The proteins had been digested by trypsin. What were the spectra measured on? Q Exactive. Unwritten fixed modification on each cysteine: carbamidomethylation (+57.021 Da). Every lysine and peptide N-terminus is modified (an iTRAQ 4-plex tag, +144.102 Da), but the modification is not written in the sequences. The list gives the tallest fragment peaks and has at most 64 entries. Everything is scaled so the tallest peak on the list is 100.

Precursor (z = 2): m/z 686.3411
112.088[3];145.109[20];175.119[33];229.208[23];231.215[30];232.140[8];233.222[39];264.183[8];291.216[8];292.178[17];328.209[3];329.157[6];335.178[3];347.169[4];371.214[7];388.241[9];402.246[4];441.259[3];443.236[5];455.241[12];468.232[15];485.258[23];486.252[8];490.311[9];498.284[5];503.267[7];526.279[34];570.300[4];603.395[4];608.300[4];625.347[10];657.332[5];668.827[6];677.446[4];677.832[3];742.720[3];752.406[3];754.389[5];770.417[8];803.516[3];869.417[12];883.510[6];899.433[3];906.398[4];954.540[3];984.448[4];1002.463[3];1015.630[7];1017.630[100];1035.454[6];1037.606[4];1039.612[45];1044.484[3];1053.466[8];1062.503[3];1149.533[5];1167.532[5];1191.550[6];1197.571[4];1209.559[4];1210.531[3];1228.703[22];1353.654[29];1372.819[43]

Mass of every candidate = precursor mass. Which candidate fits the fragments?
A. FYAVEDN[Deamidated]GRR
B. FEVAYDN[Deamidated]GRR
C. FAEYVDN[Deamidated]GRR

The answer is A.

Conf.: firm
Fragment assignments: 526.279 (b(3)); 175.119 (y(1)); 485.258 (y(4)-H2O); 145.109 (cleaved tag); 292.178 (b(1)); 455.241 (b(2)); 869.417 (b(6)); 625.347 (b(4)); 388.241 (y(3)); 264.183 (a(1)); 503.267 (y(4)); 371.214 (y(3)-NH3); 329.157 (int. N[Deamidated]GR); 754.389 (b(5)); 498.284 (a(3)); 984.448 (b(7)); 1197.571 (b(9)); 112.088 (imm. R-NH3); 677.832 (parent-NH3^2); 1062.503 (y(9)-H2O); 899.433 (y(8)-H2O)